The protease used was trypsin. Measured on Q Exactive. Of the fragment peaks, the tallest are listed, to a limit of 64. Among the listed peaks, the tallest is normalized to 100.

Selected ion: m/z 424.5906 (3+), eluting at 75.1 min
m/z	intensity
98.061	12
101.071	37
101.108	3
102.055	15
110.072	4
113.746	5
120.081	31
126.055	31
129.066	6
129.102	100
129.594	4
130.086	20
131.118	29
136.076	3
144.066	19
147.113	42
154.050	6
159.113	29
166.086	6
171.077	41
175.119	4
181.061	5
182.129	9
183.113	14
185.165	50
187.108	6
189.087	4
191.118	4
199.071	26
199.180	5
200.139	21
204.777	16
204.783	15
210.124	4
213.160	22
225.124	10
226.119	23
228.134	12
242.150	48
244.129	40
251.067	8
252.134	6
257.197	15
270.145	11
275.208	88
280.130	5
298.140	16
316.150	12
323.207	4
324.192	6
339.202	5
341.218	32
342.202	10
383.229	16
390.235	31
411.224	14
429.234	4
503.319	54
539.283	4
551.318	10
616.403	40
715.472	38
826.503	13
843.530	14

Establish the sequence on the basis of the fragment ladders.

The precursor appears at m/z 424.5906 with charge 3+; its neutral mass is 1270.750 Da.

y ions: C-terminus first, starting mass water plus a proton (19.018):
y1 147.113: +128.095 = K
y2 275.208: +128.095 = K
y3 390.235: +115.027 = D
y4 503.319: +113.084 = L/I
y5 616.403: +113.084 = L/I
y6 715.472: +99.069 = V
y7 843.530: +128.058 = Q
From the end of the y ladder to the whole peptide (MH+): 428.23 = a gap (residues unknown)

The b series goes from the N-terminus, and its starting value is a proton (1.007):
b ion 316.150: +315.143 = a gap (residues unknown)
b ion 429.234: +113.084 = L/I

Partial sequence: [gap 315.143]LQVLLDKK. L stands for leucine or isoleucine, which have the same mass.

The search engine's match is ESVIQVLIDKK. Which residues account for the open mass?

The gap of 315.143 is ESV, calculated 315.143.
Total: 1270.750 Da calculated, 1270.750 Da from the precursor.

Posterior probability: 99%
Assignments:
y1-18 129.10
y2 275.21
y4 503.32
y1 147.11
y5 616.40
y6 715.47
immonium Q 101.07
int(VIQ) 341.22
y3 390.24
b2-18 199.07
y1-17 130.09
b3-18 298.14
y2-18 257.20
a1 102.06
b4-18 411.22
y7 843.53
y7-17 826.50
b3 316.15
int(LID) 342.20
y3-17^2 187.11
a2 189.09
b4 429.23
y2-17^2 129.59
b5-18 539.28
immonium K 101.11